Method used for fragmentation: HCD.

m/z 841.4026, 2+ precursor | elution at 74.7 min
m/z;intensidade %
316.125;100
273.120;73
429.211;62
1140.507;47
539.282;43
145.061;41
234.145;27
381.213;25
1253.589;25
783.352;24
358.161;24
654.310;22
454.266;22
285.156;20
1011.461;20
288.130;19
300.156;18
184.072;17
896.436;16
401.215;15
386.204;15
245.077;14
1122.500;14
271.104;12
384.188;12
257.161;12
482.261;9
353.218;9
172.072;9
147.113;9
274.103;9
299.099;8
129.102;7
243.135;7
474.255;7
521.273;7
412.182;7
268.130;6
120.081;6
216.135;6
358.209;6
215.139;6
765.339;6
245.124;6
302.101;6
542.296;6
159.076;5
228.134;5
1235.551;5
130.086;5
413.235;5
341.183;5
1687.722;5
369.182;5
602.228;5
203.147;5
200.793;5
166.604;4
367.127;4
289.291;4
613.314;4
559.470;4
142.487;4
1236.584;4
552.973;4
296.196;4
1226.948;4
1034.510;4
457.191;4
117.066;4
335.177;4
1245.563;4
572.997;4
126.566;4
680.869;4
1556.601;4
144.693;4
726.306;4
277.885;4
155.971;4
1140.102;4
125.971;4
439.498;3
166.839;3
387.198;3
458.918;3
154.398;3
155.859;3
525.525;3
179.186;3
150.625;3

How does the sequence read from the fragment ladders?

A precursor at m/z 841.4026 with charge 2+ means a neutral mass of 1680.791 Da.

y fragments, read from the C-terminus, starting with one water and one proton (19.018):
y1 147.113: +128.095 = K
y2 234.145: +87.032 = S
y3 381.213: +147.068 = F
y4 482.261: +101.048 = T
y5 539.282: +57.021 = G
y6 654.310: +115.028 = D
y7 783.352: +129.042 = E
y8 896.436: +113.084 = L/I
y9 1011.461: +115.025 = D
y10 1140.507: +129.046 = E
y11 1253.589: +113.082 = L/I
Going from the last y ion to the whole peptide (MH+): 428.21 = an unassigned stretch

The b ladder begins at 1.007 (a proton) and is read from the N-terminus:
b? 145.061: +144.054 = possibly G + S (order not shown)
b? 316.125: +171.064 = possibly G + N (order not shown)
b? 429.211: +113.086 = L/I
b? 542.296: +113.085 = L/I

These singly charged ions give only part of the sequence: [144.054 Da][171.064 Da]LLEDLEDGTFSK. Each L may be isoleucine.

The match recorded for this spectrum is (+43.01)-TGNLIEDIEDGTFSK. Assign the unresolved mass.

144.054 = (+43.01)-T (calculated 144.053)
171.064 = GN (calculated 171.064)
The peptide's calculated mass is 1680.784 Da.

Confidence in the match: 99%
Fragment matches:
147.11  y1
234.15  y2
381.21  y3
482.26  y4
539.28  y5
654.31  y6
783.35  y7
896.44  y8
1011.46  y9
1140.51  y10
1253.59  y11
145.06  b1
316.13  b3
429.21  b4
542.30  b5
129.10  y1-H2O
130.09  y1-NH3
216.14  y2-H2O
521.27  y5-H2O
765.34  y7-H2O
1122.50  y10-H2O
184.07  b2-H2O
299.10  b3-NH3
412.18  b4-NH3
117.07  a1
288.13  a3
401.22  a4
159.08  internal GT
172.07  internal GN
215.14  internal IE-CO
228.13  internal NL
243.14  internal IE
245.08  internal ED
274.10  internal DGT
285.16  internal GNL
358.16  internal IED
120.08  F immonium